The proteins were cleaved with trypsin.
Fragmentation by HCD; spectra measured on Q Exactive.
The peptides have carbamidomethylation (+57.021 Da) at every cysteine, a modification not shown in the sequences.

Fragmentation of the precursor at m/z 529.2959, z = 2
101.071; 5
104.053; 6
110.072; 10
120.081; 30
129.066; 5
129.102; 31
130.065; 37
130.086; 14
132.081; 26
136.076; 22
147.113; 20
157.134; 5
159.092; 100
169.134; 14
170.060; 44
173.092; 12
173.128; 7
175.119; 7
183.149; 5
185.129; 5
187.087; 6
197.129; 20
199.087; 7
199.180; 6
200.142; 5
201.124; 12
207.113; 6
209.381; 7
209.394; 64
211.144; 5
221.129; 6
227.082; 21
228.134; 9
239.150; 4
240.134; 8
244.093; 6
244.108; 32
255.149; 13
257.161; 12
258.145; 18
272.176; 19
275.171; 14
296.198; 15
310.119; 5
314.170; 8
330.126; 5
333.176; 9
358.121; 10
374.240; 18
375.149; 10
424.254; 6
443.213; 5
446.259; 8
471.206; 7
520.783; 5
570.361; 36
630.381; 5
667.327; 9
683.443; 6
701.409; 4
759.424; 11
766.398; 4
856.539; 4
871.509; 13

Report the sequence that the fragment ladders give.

At charge 2+, a precursor m/z of 529.2959 gives a neutral mass of 1056.577 Da.

y series, read from the C-terminus, beginning at water plus a proton (19.018):
y1 147.113: +128.095 = K
y2 275.171: +128.058 = Q
y3 374.240: +99.069 = V
y5 570.361: +196.121 = maybe P + V; order not shown
y6 683.443: +113.082 = L/I
y8 871.509: +188.066 = maybe G + M, or S + T; order not shown
Mass difference, last y ion to MH+: 186.08 = W

Start at 1.007 (a proton) and follow the b series from the N-terminus:
b2 244.108: +243.101 = maybe D + Q, or E + N, or G + W; order not shown
b3 375.149: +131.041 = M

Across the two ladders, b 244.108 to the complement of y 871.509: 57.03 = G

Result: WGML(196.121 Da)VQK, incomplete where a mass is shown. Leu and Ile weigh the same, so both are written L.

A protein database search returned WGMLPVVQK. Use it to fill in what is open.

PV weighs 196.121, for the gap of 196.121.
The peptide's calculated mass is 1056.579 Da.

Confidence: 99%
Fragment ions: immonium Q (101.071); immonium M (104.053); y(1)-H2O+ (129.102); y(1)-NH3+ (130.086); y(1)+ (147.113); immonium W (159.092); b(2)+ (244.108); y(2)-H2O+ (257.161); y(2)-NH3+ (258.145); y(2)+ (275.171); int(PVV) (296.198); y(3)+ (374.240); b(3)+ (375.149); int(PVVQ) (424.254); prec-NH3++ (520.783); y(5)+ (570.361); y(6)+ (683.443); y(8)+ (871.509)